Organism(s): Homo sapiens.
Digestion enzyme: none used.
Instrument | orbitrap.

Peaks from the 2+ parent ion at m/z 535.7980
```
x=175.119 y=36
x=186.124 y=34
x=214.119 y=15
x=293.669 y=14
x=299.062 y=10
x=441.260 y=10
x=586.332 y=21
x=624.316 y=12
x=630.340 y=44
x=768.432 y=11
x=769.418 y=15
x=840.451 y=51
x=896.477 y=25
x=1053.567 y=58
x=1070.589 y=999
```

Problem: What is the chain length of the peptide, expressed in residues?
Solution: A total of 9 residues.

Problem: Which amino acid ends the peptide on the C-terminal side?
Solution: Arginine, symbol R.

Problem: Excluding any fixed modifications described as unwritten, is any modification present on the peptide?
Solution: No modification to report.

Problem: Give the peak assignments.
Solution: 175.119 = y1+, 630.340 = y5+, 214.119 = b2+, 441.260 = b4+, 896.477 = b8+, 769.418 = y6-NH3+, 840.451 = y7-NH3+, 186.124 = a2+, 1070.589 = precursor+

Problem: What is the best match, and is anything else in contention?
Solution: NVARPMVQR 99%

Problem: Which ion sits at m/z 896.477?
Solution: The peak at m/z 896.477 is assigned to b8+, which represents the first 8 residues (NVARPMVQ), charge 1+.

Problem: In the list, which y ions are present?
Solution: y1 and y5.

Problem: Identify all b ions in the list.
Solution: b2, b4 and b8.

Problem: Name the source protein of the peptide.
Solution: 5,6-dihydroxyindole-2-carboxylic acid oxidase (TYRP1, P17643), residues 318 to 326.